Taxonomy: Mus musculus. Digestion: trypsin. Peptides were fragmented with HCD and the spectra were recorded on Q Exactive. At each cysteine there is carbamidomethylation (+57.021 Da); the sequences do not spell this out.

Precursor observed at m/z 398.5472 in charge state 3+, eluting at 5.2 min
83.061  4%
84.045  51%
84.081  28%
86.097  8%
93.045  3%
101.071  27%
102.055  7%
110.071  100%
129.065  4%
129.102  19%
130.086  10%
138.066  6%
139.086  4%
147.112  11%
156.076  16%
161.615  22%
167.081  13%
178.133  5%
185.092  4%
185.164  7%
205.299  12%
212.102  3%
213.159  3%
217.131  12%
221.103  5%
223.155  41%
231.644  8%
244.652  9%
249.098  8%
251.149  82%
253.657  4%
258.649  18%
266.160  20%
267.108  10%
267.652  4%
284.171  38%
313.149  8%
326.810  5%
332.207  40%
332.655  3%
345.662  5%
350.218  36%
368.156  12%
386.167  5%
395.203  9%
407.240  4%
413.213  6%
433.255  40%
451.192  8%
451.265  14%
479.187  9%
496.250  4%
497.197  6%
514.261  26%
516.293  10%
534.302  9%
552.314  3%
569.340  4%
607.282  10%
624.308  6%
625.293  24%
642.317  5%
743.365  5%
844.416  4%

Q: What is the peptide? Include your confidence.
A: HLVTTQTEHK - high, 99%

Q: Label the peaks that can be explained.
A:
- 84.045: imm. E-H2O
- 84.081: imm. K-NH3
- 86.097: imm. L/I
- 101.071: imm. Q
- 102.055: imm. E
- 110.071: imm. H
- 129.102: y1-H2O
- 130.086: y1-NH3
- 147.112: y1
- 185.164: internal LV-CO
- 213.159: internal LV
- 217.131: b4-H2O^2+
- 223.155: a2
- 249.098: internal EH-H2O
- 251.149: b2
- 266.160: y2-H2O
- 267.108: internal EH
- 267.652: b5-H2O^2+
- 284.171: y2
- 313.149: y5-NH3^2+
- 332.207: b3-H2O
- 350.218: b3
- 368.156: internal TEH
- 395.203: y3-H2O
- 413.213: y3
- 433.255: b4-H2O
- 451.265: b4
- 496.250: y4-H2O
- 514.261: y4
- 534.302: b5-H2O
- 552.314: b5
- 624.308: y5-H2O
- 625.293: y5-NH3
- 642.317: y5
- 743.365: y6
- 844.416: y7

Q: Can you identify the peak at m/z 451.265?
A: The peak at m/z 451.265 is assigned to b4, which represents the first 4 residues (HLVT), charge 1+.